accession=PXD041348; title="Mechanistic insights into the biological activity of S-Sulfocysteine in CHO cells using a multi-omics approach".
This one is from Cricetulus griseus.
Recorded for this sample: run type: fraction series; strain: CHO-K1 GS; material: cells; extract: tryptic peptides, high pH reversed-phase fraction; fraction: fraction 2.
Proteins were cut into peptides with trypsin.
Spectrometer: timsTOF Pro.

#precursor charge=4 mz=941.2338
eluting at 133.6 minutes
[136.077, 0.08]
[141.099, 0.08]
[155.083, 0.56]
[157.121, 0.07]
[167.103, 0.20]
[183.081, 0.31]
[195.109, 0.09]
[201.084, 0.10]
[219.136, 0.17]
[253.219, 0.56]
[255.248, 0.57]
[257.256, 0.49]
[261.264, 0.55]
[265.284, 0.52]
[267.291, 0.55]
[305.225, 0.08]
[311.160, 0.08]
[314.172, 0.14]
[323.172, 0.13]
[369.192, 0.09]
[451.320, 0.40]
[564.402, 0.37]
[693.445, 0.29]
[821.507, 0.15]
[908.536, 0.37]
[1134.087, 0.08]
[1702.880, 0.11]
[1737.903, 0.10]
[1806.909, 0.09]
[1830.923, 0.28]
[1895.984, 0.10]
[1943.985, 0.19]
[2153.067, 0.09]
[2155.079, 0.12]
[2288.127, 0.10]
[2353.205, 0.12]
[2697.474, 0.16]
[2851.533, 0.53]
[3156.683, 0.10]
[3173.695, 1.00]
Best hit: [+42.0106]-SALC[+57.0215]DPPGAPGPPGPAPATHGPAPLSAQELSQEIK[+304.2071]
Probability: 90%
PTMs: acetylation on the N-terminus, carbamidomethylation on C4 and a TMTpro tag on K35
Calculated mass: 3760.9055 Da
Mass error: +0.2 ppm
Intensity explained: 37%
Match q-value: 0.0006
Protein: Integrator complex subunit 5 (Ints5, G3I063)
Organism: Cricetulus griseus
Precursor neutral mass: 3760.906 Da
Stretches of unproven order: S1-A2, C4-D5, P6-A9, P10-G11, P12-L30
Peak identities:
451.320 y(1) +K[+304.2071]
564.402 y(2) +I
693.445 y(3) +E
821.507 y(4) +Q
908.536 y(5) +S
2697.474 y(24)
2851.533 y(26) +PG
3173.695 y(30)
201.084 b(2) +[+42.0106]-SA
314.172 b(3) +L
3156.683 y(30)-NH3
323.172 internal PPGA